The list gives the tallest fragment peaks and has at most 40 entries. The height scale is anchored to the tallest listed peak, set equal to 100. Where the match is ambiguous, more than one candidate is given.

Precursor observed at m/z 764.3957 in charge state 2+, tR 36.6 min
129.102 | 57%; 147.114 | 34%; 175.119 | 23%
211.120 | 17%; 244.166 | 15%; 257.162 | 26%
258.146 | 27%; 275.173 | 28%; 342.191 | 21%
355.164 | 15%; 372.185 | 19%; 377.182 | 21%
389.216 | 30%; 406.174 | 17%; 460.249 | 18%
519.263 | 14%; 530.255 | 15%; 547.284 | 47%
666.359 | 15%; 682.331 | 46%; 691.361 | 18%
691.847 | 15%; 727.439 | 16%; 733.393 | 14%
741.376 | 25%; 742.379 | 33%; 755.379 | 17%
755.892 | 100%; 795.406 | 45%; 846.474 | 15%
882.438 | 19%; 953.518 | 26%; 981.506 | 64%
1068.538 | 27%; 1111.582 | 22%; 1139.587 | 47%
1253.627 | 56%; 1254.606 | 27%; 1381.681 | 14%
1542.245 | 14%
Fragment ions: y1-H2O at 129.10, y1 at 147.11, b2-NH3 at 211.12, y2-H2O at 257.16, y2-NH3 at 258.15, y2 at 275.17, b3 at 342.19, y3-NH3 at 372.19, y3 at 389.22, y4 at 460.25, y5-NH3 at 530.26, y5 at 547.28, b6 at 682.33, y7 at 733.39, prec-H2O++ at 755.38, prec-NH3++ at 755.89, b7 at 795.41, y8 at 846.47, b8 at 882.44, a9 at 953.52, b9 at 981.51, b10 at 1068.54, a11 at 1111.58, b11 at 1139.59, b12 at 1253.63, b13 at 1381.68
Best match: ARNPNELSVSANQK (prob. 0.99)
PTMs: none; Chemical formula: C62H106N22O23; Calculated monoisotopic mass: 1526.7801 Da; Matched intensity: 76%; Bond coverage: 9 of 13; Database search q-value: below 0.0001; Protein: Dynamin-binding protein (DNMBP, Q6XZF7); Observed mass: 1526.777 Da; Residues whose order the peaks leave open: A1-N3, P4-E6

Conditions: Organisms in this study: Homo sapiens and Mus musculus. Cleaved with trypsin. The data come from Q Exactive.